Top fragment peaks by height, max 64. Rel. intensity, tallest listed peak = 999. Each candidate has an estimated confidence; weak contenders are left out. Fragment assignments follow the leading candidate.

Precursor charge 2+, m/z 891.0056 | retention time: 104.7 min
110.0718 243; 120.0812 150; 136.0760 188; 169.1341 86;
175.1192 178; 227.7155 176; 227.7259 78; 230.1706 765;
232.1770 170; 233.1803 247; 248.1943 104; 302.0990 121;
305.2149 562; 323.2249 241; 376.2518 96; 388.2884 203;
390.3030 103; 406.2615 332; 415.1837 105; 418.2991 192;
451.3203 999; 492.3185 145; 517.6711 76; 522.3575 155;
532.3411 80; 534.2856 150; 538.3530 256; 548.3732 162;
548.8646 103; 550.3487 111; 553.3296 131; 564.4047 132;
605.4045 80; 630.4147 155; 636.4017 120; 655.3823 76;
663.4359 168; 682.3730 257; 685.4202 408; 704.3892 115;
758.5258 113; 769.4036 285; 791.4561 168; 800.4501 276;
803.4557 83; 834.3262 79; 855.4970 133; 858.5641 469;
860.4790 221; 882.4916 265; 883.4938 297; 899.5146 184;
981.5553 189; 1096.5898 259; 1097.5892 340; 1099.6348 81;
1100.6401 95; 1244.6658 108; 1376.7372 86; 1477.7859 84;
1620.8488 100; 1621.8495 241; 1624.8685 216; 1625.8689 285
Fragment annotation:
* 451.3203 = y(1)
* 538.3530 = y(2)
* 685.4202 = y(3)
* 800.4501 = y(4)
* 899.5146 = y(5)
* 1099.6348 = y(7)
* 406.2615 = b(1)
* 553.3296 = b(2)
* 682.3730 = b(3)
* 769.4036 = b(4)
* 882.4916 = b(5)
* 981.5553 = b(6)
* 1096.5898 = b(7)
* 120.0812 = immonium F
* 305.2149 = tag ion
* 883.4938 = b(5) 13C
* 1097.5892 = b(7) 13C
* 1100.6401 = y(7) 13C
First choice: (tmtpro)-TFESLVDFSK(tmtpro)
Assignment confidence: very high
Modifications: a TMTpro tag on the N-terminus and a TMTpro tag on K10
Molecular formula: C70[13C]14H131N13[15N]4O24
Precursor mass error: +3.5 ppm
Protein match: Hydroxyacyl-coenzyme A dehydrogenase, mitochondrial (HADH, Q16836)
Position in protein: 193-202
Neutral mass: 1779.997 Da

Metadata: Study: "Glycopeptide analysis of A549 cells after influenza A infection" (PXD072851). Proteolysis: trypsin. Acquired with HCD fragmentation.